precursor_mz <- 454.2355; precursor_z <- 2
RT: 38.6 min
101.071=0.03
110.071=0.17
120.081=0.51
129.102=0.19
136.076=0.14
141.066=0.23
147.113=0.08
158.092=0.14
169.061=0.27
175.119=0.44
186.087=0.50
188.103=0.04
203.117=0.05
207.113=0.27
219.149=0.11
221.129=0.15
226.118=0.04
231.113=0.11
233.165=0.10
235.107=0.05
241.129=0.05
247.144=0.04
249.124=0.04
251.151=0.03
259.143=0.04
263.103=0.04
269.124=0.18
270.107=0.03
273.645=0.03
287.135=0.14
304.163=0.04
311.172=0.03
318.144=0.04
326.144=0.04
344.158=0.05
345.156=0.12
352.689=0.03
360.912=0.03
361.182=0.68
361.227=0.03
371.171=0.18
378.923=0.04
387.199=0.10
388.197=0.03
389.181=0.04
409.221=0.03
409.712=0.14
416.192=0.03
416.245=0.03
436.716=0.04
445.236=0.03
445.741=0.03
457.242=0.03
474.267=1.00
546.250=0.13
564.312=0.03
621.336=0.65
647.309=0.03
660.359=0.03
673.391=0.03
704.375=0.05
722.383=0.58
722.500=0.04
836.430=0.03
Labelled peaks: 175.12 -> y1 | 304.16 -> y2 | 361.18 -> y3 | 474.27 -> y4 | 621.34 -> y5 | 311.17 -> y5²⁺ | 722.38 -> y6 | 836.43 -> y7 | 186.09 -> b2 | 287.14 -> b3 | 344.16 -> y3-NH3 | 457.24 -> y4-NH3 | 704.38 -> y6-H2O | 352.69 -> y6-H2O²⁺ | 409.71 -> y7-H2O²⁺ | 169.06 -> b2-NH3 | 269.12 -> b3-H2O | 270.11 -> b3-NH3 | 416.19 -> b4-H2O | 158.09 -> a2 | 259.14 -> a3 | 221.13 -> int TF-CO | 231.11 -> int TF-H2O | 249.12 -> int TF | 120.08 -> immonium F
Peptide matches:
  ANTFLGER (near certain)
Modifications: none
Calculated monoisotopic mass: 906.4559 Da
Mass error: +0.6 ppm
Bonds covered: 7 of 7
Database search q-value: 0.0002
Taxon: Felis catus

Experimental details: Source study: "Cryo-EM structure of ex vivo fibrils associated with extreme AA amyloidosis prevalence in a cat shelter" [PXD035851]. The sample derives from Felis catus. AA amyloid fibrils were extracted post-mortem from the kidney of a domestic short hair cat that died of renal failure in a shelter with high AA amyloidosis prevalence. The fibril extract was analysed by cryo-EM for structure and by LC-MS/MS to identify the fibril protein (serum amyloid A). There is a single proteomics run and no comparison groups. Conditions of this sample: strain: domestic short hair; material: kidney; health: AA amyloidosis with renal failure; setting: animal shelter. Peptides were produced with trypsin as the protease. For these measurements the instrument was Q Exactive and fragmentation was done by HCD.